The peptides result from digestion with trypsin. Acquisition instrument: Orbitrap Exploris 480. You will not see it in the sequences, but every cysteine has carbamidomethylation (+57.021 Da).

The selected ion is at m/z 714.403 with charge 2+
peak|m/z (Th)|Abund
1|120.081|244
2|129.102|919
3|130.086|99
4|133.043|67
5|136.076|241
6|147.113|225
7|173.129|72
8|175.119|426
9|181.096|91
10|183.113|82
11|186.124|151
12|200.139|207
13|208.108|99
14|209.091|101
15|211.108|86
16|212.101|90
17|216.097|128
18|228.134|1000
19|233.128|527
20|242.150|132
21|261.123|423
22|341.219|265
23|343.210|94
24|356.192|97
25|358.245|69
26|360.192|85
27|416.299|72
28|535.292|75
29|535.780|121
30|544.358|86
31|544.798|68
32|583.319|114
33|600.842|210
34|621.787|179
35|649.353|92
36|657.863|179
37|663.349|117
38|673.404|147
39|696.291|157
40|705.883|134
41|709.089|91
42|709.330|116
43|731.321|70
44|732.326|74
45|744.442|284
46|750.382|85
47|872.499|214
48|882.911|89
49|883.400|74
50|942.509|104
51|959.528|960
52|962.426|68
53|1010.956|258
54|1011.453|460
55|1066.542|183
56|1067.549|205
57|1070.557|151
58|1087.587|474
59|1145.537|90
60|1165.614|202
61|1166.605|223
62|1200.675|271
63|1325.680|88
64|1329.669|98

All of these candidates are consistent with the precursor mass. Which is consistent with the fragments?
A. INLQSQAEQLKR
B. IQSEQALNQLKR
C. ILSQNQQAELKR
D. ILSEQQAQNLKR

INLQSQAEQLKR (A).

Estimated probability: 0.99
Marked peaks: y1 at 175.119; a2 at 200.139; b2-NH3 at 211.108; internal-QS at 216.097; b2 at 228.134; internal-LQ at 242.150; b3 at 341.219; internal-NLQ at 356.192; y3 at 416.299; y9-H2O²⁺ at 535.292; y9-NH3²⁺ at 535.780; y4 at 544.358; y10²⁺ at 600.842; y11-NH3²⁺ at 649.353; y11²⁺ at 657.863; y5 at 673.404; prec-NH3²⁺ at 705.883; y6 at 744.442; y7 at 872.499; y8-NH3 at 942.509; y8 at 959.528; y9-NH3 at 1070.557; y9 at 1087.587; y10 at 1200.675